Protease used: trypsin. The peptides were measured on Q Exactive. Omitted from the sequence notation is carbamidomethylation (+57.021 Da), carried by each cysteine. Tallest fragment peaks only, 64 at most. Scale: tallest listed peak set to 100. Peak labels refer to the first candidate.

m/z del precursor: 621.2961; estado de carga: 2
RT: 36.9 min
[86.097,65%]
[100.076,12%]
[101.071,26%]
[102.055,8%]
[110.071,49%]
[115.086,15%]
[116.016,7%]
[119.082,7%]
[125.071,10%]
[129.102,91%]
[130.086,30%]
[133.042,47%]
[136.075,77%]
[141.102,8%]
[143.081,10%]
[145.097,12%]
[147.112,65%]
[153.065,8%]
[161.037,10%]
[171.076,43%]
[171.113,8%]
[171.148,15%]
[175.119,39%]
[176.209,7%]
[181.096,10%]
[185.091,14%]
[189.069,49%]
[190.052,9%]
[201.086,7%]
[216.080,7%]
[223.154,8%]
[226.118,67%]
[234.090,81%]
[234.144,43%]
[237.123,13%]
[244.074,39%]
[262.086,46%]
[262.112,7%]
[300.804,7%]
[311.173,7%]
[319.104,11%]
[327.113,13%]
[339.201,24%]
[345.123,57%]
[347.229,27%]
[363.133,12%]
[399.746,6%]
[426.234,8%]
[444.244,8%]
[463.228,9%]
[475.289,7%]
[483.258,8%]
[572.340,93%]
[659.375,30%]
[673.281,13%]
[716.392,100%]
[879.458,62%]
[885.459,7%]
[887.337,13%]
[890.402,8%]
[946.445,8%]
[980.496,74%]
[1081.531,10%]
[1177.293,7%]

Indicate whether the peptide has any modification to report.
No reportable modification.

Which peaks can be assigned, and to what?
[(147.11, "y1"), (234.14, "y2"), (347.23, "y3"), (475.29, "y4"), (572.34, "y5"), (659.38, "y6"), (716.39, "y7"), (879.46, "y8"), (980.50, "y9"), (262.09, "b2"), (363.13, "b3"), (129.10, "y1-H2O"), (130.09, "y1-NH3"), (244.07, "b2-H2O"), (345.12, "b3-H2O"), (133.04, "a1"), (234.09, "a2"), (185.09, "internal-SP"), (226.12, "internal-PQ"), (339.20, "internal-PQL"), (426.23, "internal-SPQL"), (86.10, "immonium L/I"), (101.07, "immonium Q"), (136.08, "immonium Y")]

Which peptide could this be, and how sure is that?
CTTYGSPQLSK (high)

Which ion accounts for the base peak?
mz=716.392; ion=y7; description=the last 7 residues (GSPQLSK), charge 1+

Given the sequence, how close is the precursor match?
Expected m/z 621.2952; deviation +1.5 ppm.

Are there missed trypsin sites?
No.

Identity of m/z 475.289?
mz=475.289; ion=y4; description=the last 4 residues (QLSK), charge 1+